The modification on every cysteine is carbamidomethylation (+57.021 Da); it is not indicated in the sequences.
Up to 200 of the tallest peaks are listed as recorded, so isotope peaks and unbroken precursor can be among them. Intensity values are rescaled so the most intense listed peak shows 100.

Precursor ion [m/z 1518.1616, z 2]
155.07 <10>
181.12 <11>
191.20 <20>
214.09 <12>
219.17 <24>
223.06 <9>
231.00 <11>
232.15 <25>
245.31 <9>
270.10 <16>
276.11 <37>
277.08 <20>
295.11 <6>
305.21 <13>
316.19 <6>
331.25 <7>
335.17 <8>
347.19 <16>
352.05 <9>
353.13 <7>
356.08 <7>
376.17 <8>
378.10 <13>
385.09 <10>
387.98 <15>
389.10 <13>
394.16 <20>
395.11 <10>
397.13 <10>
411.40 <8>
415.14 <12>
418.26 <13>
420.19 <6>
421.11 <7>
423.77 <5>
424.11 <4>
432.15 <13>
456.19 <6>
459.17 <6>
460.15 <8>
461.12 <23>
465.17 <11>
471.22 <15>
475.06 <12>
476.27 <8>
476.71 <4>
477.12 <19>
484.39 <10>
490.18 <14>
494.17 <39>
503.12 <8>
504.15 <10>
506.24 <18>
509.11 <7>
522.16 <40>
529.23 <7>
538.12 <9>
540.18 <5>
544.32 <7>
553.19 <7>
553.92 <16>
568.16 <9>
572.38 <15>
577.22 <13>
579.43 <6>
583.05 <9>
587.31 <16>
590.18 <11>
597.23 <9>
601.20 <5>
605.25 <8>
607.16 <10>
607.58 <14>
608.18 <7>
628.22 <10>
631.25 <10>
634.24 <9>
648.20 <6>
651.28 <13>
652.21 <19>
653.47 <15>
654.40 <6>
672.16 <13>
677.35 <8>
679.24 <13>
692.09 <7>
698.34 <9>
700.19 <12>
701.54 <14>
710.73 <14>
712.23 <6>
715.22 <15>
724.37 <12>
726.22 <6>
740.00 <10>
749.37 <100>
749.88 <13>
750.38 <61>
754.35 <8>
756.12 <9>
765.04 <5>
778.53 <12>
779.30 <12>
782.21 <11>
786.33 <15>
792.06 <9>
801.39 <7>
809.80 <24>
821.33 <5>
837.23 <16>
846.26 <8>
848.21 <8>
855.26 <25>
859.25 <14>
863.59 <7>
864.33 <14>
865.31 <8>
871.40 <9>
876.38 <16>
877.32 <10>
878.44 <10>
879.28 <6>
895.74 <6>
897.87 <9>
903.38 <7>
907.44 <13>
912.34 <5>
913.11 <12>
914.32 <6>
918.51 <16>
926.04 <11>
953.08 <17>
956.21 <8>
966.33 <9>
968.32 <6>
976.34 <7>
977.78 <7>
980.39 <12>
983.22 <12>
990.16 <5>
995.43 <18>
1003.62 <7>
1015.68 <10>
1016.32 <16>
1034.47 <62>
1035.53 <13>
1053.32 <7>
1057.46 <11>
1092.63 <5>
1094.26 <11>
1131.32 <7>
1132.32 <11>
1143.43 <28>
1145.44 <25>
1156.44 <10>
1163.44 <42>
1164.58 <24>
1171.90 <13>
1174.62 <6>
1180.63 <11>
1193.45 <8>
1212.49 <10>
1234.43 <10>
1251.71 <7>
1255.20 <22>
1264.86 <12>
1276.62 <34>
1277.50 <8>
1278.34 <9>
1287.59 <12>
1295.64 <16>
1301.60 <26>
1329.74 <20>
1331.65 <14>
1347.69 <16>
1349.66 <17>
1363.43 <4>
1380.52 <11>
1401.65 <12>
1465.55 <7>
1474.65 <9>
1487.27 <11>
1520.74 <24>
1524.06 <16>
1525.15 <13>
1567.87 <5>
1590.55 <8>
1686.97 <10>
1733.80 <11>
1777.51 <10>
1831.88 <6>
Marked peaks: y2 = 232.15, y4 = 476.27, y5 = 605.25, y7 = 749.37, y8 = 864.33, y10 = 1034.47, y11 = 1163.44, y12 = 1276.62, y13 = 1347.69, b3 = 276.11, b5 = 522.16, b6 = 651.28, b10 = 1143.43, y2-18 = 214.09, y4-17 = 459.17, y5-18 = 587.31, y14-17 = 1401.65, b5-18 = 504.15, a5 = 494.17, y8+i = 865.31, y10+i = 1035.53, y11+i = 1164.58, y12+i = 1277.50
Likeliest peptide: GFAFVEM(+15.99)ESEDEETAAIEGLDGSELMGR [probable, 90%]
Chemical formula: C127H195N31O51S2; Theoretical neutral mass: 3034.3060 Da; Matched intensity: 23%; Cleavages seen: 13 of 27; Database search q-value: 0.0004; Species: Trichodesmium erythraeum; Precursor neutral mass: 3034.309 Da

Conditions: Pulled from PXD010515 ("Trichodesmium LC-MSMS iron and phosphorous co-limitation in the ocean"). This sample is of Trichodesmium erythraeum IMS101 origin. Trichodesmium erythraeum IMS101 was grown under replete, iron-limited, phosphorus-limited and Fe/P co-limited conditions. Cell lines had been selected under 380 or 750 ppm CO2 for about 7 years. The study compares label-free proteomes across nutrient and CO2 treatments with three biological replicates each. Sample details: strain: IMS101. Digestion was done with trypsin. The instrument used was Orbitrap Fusion. Fragments were measured at unit resolution, so match them within 0.5 m/z.